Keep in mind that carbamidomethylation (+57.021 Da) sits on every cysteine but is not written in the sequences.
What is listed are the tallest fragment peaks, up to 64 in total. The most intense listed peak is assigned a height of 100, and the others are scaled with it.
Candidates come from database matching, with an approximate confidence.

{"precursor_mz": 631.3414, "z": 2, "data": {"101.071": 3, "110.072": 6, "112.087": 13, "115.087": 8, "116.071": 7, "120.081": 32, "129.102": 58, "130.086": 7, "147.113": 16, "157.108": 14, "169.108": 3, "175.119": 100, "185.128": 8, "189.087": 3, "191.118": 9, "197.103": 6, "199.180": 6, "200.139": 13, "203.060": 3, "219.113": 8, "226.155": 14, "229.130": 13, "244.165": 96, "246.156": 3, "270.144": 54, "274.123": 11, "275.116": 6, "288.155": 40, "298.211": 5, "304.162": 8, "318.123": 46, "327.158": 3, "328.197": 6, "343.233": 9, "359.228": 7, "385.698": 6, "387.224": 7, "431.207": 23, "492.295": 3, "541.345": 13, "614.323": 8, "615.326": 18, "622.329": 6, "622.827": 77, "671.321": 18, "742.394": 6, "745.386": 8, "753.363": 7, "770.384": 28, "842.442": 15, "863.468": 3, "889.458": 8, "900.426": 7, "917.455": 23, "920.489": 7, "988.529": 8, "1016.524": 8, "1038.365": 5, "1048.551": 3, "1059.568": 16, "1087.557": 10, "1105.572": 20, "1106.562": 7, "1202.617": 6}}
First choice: RGQGNSAVFVAR 0.99
Modified residues: none | Monoisotopic mass: 1260.6687 Da | Intensity explained: 45% | Bonds covered: 9 of 11 | Protein match: Coatomer subunit alpha (NCU10066, Q7S028) | Species: Neurospora crassa | Measured neutral mass: 1260.668 Da
Peak assignments:
immonium Q 101.071
immonium R-NH3 112.087
immonium F 120.081
y_1-H2O 157.108
y_1 175.119
b_2-NH3 197.103
y_2-NH3 229.130
y_2 246.156
b_7-H2O++ 327.158
y_3-NH3 328.197
b_8++ 385.698
y_4 492.295
parent-H2O++ 622.329
parent-NH3++ 622.827
b_7 671.321
a_8 742.394
b_8-NH3 753.363
b_8 770.384
y_8 863.468
a_9 889.458
b_9-NH3 900.426
b_9 917.455
y_9 920.489
a_10 988.529
b_10 1016.524
y_10 1048.551
a_11 1059.568
b_11 1087.557
y_11 1105.572

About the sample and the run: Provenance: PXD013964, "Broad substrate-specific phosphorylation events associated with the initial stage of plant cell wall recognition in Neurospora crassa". This one is from Neurospora crassa. Recorded for this sample: strain: FGSC 2489; genotype: wild type; medium: Vogel's salts, pre-grown on 2% sucrose; treatment: glucomannodextrins; dose: 2 mM; time: 2 minute. Digestion enzyme: trypsin. Spectrometer: Q Exactive.